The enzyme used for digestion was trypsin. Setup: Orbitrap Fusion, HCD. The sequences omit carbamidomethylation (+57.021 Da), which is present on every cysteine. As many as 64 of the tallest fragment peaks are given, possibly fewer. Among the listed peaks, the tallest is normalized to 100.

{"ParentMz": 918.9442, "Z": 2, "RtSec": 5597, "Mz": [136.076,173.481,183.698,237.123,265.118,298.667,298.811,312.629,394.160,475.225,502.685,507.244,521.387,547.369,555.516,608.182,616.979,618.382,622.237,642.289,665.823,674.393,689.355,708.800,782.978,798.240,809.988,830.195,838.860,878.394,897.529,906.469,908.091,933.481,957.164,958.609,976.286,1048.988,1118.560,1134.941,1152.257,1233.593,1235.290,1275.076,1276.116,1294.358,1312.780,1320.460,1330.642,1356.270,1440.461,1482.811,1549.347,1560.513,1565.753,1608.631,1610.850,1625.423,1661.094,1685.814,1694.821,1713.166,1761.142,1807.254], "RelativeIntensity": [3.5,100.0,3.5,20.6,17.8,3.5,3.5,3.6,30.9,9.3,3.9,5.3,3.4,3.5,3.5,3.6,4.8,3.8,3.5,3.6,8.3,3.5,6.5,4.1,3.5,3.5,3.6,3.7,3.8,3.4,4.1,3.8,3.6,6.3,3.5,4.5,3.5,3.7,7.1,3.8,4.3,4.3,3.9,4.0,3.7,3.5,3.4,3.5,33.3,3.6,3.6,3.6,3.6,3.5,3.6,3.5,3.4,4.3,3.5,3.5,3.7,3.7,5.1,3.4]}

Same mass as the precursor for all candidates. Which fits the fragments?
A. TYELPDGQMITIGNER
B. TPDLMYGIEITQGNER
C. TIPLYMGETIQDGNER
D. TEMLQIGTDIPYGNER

Candidate A, TYELPDGQMITIGNER. Count the b and y ions that match: 10 for A, 1 for B, 1 for C and 1 for D.

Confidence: confident, 99%
Peak assignments: 136.076: immonium Y, 237.123: a2, 265.118: b2, 394.160: b3, 475.225: y4, 507.244: b4, 642.289: int PDGQMI, 665.823: y12²⁺, 689.355: y6, 933.481: y8, 1118.560: y10, 1233.593: y11, 1330.642: y12